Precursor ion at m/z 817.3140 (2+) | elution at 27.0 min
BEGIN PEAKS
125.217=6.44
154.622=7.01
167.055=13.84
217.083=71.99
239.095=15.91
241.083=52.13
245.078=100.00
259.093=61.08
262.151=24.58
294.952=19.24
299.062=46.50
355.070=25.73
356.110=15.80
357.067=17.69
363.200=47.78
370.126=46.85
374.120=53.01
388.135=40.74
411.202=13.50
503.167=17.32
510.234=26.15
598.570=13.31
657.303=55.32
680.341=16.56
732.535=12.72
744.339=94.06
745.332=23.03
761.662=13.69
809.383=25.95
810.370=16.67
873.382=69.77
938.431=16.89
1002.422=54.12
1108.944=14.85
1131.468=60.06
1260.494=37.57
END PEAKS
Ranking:
  DEEEEEESFM[+15.9949]TSR - near certain, 99%
Elemental formula: C64H96N16O32S; Backbone bonds with an ion: 10 of 12; Protein match: Serine/threonine-protein phosphatase 4 regulatory subunit 2 (PPP4R2, Q9NY27)
Labelled peaks:
BEGIN PEAKS
125.217=6.44 ?
154.622=7.01 ?
167.055=13.84 ?
217.083=71.99 a2
239.095=15.91 ?
241.083=52.13 int(EE-H2O)
245.078=100.00 b2
259.093=61.08 int(EE)
262.151=24.58 y2
294.952=19.24 ?
299.062=46.50 ?
355.070=25.73 ?
356.110=15.80 b3-H2O
357.067=17.69 ?
363.200=47.78 y3
370.126=46.85 int(EEE-H2O)
374.120=53.01 b3
388.135=40.74 int(EEE)
411.202=13.50 ?
503.167=17.32 b4
510.234=26.15 y4
598.570=13.31 ?
657.303=55.32 y5
680.341=16.56 y6-CH4SO
732.535=12.72 ?
744.339=94.06 y6
745.332=23.03 ?
761.662=13.69 ?
809.383=25.95 y7-CH4SO
810.370=16.67 ?
873.382=69.77 y7
938.431=16.89 ?
1002.422=54.12 y8
1108.944=14.85 ?
1131.468=60.06 y9
1260.494=37.57 y10
END PEAKS

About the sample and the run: Organism of origin: Homo sapiens. The data were collected using HCD fragmentation.